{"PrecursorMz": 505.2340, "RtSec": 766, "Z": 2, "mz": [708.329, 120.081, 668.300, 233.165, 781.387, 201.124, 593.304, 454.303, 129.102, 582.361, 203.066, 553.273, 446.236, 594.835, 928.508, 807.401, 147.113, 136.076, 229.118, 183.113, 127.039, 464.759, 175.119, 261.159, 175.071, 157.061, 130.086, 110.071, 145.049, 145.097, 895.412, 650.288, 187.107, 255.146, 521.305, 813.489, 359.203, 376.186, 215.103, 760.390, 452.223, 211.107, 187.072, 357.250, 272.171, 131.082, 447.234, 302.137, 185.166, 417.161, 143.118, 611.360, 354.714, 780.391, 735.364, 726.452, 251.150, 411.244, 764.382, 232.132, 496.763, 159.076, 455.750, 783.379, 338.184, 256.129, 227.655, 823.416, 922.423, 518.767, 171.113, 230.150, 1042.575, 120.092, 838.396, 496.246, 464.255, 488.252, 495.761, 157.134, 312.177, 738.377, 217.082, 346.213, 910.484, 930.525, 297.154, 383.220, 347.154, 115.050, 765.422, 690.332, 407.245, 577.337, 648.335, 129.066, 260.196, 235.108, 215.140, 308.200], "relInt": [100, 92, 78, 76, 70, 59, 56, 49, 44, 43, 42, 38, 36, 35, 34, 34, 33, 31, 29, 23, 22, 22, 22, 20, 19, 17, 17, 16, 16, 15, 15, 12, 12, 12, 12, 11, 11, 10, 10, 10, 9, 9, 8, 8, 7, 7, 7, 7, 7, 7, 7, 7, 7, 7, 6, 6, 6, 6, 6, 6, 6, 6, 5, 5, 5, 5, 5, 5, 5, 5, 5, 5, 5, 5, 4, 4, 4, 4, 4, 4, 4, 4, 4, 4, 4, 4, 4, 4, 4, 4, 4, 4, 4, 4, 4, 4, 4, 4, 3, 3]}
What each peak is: y1 +R (175.119) | y2 +P (272.171) | y3 +S (359.203) | y4 +S (446.236) | y5 +F (593.304) | y5 2+ (297.154) | y6 +D (708.329) | y7 +V (807.401) | y8 +D (922.423) | b2 +SD (203.066) | b3 +V (302.137) | b4 +D (417.161) | y2-NH3 (255.146) | a2 (175.071) | imm(F) (120.081)
Putative peptide: SDVDFSSPR
P(correct): 0.99
Close rivals: none close
Modified residues: none
Formula: C42H64N12O17

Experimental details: The sample comes from Scophthalmus maximus. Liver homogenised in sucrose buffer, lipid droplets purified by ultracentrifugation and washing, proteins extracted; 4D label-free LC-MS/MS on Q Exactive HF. Conditions of this sample: material: liver lipid droplets; time: 48 hours post-injection; treatment: PBS injection (control). Digestion protease: trypsin. The mass spectrometer used was Q Exactive HF, with HCD as the fragmentation method.